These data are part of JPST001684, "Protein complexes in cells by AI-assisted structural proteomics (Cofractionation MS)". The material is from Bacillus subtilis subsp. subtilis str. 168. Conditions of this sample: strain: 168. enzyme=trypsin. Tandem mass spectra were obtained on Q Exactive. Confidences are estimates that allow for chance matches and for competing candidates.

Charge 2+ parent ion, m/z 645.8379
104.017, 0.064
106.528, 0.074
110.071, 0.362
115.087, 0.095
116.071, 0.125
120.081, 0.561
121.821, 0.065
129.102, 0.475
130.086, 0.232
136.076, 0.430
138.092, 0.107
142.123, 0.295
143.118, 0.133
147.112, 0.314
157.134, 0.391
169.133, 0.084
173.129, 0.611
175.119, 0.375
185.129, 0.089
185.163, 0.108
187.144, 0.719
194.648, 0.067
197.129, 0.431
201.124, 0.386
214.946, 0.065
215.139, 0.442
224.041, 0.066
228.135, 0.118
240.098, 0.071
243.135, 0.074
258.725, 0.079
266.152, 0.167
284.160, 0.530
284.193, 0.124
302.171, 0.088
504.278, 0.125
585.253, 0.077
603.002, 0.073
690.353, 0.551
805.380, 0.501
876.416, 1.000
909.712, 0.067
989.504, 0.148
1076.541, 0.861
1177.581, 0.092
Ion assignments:
175.119,y1
504.278,y4
690.353,y5
805.380,y6
876.416,y7
989.504,y8
1076.541,y9
1177.581,y10
215.139,b2
302.171,b3
197.129,b2-H2O
284.160,b3-H2O
187.144,a2
157.134,internal LA-CO
173.129,internal SL-CO
185.129,internal LA
201.124,internal SL
243.135,internal EI
Match: ITSLADWEISR (confidence 0.99)
Intensity explained: 62%
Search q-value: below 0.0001
Species: Bacillus subtilis
Precursor neutral mass: 1289.661 Da
Order taken from the database: E8-S10